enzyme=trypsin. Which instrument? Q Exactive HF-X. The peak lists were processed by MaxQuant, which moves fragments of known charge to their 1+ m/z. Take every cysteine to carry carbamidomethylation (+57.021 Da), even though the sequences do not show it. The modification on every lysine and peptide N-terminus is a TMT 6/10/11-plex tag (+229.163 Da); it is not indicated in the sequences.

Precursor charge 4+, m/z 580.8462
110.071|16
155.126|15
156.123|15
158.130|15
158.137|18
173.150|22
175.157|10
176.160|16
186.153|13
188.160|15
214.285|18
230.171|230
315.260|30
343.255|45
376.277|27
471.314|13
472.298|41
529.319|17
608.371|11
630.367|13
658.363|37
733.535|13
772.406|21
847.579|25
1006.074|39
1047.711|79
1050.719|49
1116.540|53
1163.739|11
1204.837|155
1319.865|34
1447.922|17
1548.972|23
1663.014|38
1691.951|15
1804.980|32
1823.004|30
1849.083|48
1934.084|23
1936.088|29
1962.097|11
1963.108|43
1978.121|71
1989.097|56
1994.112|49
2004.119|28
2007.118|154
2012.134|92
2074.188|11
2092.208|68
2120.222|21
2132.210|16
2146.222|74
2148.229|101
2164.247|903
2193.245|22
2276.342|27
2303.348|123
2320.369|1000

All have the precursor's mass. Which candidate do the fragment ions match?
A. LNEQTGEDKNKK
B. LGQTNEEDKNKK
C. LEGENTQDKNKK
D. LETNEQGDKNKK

C - LEGENTQDKNKK. Counting the matched b and y ions gives 8 for A, 8 for B, 16 for C and 10 for D.

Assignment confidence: 99%
What each peak is: 2320.369 parent; 230.171 cleaved tag; 1204.837 y4; 1978.121 y11; 1116.540 b8; 1849.083 y10; 343.255 b1; 472.298 b2; 1663.014 y8; 658.363 b4; 1319.865 y5; 315.260 a1; 376.277 y1; 847.579 y3; 1548.972 y7; 772.406 b5; 529.319 b3; 1447.922 y6; 733.535 y2; 630.367 a4